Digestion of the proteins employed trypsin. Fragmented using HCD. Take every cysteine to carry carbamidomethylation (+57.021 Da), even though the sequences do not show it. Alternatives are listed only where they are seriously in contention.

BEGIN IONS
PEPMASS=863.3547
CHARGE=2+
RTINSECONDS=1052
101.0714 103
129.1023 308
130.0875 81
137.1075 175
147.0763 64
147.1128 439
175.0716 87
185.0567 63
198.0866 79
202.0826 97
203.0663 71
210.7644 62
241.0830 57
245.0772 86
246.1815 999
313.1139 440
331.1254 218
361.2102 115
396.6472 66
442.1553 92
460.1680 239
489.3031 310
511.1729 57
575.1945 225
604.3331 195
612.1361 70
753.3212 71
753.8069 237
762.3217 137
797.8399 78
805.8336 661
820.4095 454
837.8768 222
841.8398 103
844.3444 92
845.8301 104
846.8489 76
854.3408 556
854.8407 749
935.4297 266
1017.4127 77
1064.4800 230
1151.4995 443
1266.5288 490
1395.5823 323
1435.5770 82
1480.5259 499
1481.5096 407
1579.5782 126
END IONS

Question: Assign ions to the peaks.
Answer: {"Imm-Q": 101.0714, "y1-H2O": 129.1023, "y1-NH3": 130.0875, "y1": 147.1128, "a2": 175.0716, "b2-H2O": 185.0567, "b2": 203.0663, "internal ED": 245.0772, "y2": 246.1815, "b3-H2O": 313.1139, "b3": 331.1254, "y3": 361.2102, "b4-H2O": 442.1553, "b4": 460.1680, "y4": 489.3031, "b5": 575.1945, "y5": 604.3331, "y13-H2O++": 753.3212, "y13-NH3++": 753.8069, "y13++": 762.3217, "y14++": 805.8336, "y7": 820.4095, "precursor-H2O++": 854.3408, "precursor-NH3++": 854.8407, "y8": 935.4297, "y9": 1064.4800, "y10": 1151.4995, "y11": 1266.5288, "y12": 1395.5823, "b13": 1480.5259, "b14": 1579.5782}

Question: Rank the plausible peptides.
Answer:
  N(+0.98)SQEDSEDSEDKDVK | 99%

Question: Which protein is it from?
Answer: Nuclear ubiquitous casein and cyclin-dependent kinase substrate 1 (NUCKS1, Q9H1E3), residues 53 to 67.

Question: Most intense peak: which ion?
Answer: At m/z 246.1815 the ion is y2, which denotes the last 2 residues (VK), charge 1+.

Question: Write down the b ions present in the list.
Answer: b2, b3, b4, b5, b13 and b14.

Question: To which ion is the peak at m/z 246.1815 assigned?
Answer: That's y2 at m/z 246.1815, in other words the last 2 residues (VK), charge 1+.